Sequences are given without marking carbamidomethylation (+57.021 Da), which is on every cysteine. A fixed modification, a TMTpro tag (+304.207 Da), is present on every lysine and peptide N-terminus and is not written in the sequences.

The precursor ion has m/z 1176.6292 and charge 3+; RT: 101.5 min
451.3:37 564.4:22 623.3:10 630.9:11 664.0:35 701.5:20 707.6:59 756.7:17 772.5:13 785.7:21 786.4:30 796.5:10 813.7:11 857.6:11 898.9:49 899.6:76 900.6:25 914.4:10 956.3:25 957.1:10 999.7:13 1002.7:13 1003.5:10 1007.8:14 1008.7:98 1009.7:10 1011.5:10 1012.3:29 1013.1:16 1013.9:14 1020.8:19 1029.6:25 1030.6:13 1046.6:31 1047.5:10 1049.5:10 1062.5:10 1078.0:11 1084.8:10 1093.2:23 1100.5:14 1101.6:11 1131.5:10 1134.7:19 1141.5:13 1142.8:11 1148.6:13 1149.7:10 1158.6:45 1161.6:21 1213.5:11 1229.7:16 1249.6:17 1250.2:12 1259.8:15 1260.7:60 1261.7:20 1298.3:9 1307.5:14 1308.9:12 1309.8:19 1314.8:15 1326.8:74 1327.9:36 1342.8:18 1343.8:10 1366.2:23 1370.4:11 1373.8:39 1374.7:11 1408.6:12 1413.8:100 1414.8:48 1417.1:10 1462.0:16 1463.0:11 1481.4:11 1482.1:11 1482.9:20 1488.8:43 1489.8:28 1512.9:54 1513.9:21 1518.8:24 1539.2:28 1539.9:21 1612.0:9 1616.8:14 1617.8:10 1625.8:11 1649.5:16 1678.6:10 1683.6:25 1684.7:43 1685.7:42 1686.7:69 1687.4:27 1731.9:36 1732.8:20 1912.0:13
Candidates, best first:
- GNFYIFDVLDQDGNIVSPSEIQAHLK: firm
Modified residues: only the fixed ones | Chemical formula: C148[13C]14H249N35[15N]4O48 | Monoisotopic mass: 3526.8593 Da | Share of listed intensity explained: 58% | Backbone bonds with an ion: 21 of 25 | Protein's organism: Homo sapiens | Observed mass: 3526.866 Da | Residues the ladder does not order: G1-F3, G13-N14, E20-I21
What each peak is:
451.3,y1
564.4,y2
623.3,b3
664.0,y9^2+
701.5,y3
707.6,y10^2+
772.5,y4
786.4,b4
813.7,y12^2+
898.9,y14^2+
899.6,b5
900.6,y5
999.7,b15-H2O^2+
1008.7,b15^2+
1020.8,y16^2+
1029.6,b6-NH3
1030.6,b6-NH3 M+1
1046.6,b6
1047.5,b6 M+1
1134.7,y18^2+
1142.8,y7
1161.6,b7
1229.7,y8
1260.7,b8
1261.7,b8 M+1
1309.8,y9-NH3
1314.8,b21^2+
1326.8,y9
1327.9,y9 M+1
1373.8,b9
1374.7,b9 M+1
1413.8,y10
1414.8,y10 M+1
1482.9,b24^2+
1488.8,b10
1489.8,b10 M+1
1512.9,y11
1513.9,y11 M+1
1616.8,b11
1617.8,b11 M+1
1731.9,b12
1732.8,b12 M+1
1912.0,y15

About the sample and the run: Sample species: Homo sapiens. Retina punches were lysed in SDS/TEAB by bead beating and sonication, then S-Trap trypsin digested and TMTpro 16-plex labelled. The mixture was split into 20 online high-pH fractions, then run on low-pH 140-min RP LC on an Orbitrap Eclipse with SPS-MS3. The sample: material: retina (macular punch inferior to fovea); mixed in multiplex: post-mortem interval 12 h and 18 h, 7 donors; fraction: high pH fraction 30% acetonitrile. The digestion used trypsin. The peptide ions were fragmented by CID; the mass spectrometer was Orbitrap Eclipse. MS2 resolution: low (0.5 m/z tolerance).